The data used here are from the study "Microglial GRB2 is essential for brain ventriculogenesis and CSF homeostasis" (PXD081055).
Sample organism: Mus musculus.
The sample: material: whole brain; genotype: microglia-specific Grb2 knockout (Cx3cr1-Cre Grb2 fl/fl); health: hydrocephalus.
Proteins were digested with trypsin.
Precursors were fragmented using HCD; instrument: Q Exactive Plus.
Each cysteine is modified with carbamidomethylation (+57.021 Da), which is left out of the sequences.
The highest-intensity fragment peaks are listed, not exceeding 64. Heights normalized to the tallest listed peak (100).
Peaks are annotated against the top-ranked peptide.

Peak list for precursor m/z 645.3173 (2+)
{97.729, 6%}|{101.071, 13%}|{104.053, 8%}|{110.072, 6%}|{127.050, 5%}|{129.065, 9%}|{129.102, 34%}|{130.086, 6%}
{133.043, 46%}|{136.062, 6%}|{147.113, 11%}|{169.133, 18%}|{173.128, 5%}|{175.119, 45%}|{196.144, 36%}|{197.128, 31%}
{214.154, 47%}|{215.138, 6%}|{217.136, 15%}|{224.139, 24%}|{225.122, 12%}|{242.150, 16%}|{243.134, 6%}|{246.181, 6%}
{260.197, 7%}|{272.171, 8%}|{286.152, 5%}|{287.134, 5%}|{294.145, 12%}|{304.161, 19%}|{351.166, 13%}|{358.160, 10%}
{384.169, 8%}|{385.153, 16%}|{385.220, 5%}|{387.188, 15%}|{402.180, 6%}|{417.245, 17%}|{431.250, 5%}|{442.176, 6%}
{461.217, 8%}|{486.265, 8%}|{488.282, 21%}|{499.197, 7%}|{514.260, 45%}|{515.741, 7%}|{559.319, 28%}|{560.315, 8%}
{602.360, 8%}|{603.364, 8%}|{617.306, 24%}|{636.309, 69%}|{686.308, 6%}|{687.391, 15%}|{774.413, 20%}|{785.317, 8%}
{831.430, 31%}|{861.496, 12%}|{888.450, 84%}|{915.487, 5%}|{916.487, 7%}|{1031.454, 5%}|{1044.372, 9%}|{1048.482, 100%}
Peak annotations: 1048.482 y10 | 888.450 y9 | 636.309 p-H2O++ | 214.154 a2 | 133.043 immonium C(cam) | 175.119 y1 | 831.430 y8 | 559.319 y5 | 224.139 b2-H2O | 488.282 y4 | 774.413 y7 | 304.161 y2 | 417.245 y3 | 385.153 b3-NH3 | 242.150 b2 | 101.071 a1 | 225.122 b2-NH3 | 785.317 b8-NH3 | 384.169 b3-H2O | 499.197 b5-NH3 | 515.741 y10-H2O++ | 215.138 internal-IE-CO | 442.176 b4-NH3 | 243.134 internal-IE | 402.180 b3 | 286.152 y2-H2O | 287.134 y2-NH3 | 1031.454 y10-NH3
Best match: QLCGGSQAAIER [99%]
PTMs: only the fixed ones
Chemical formula: C51H88N18O19S
Error: +0.5 ppm
Intensity explained: 61%
Bond coverage: 9 of 11
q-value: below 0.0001
Species: Mus musculus
Observed mass: 1288.620 Da
Stretches of unproven order: Q1-L2, S6-Q7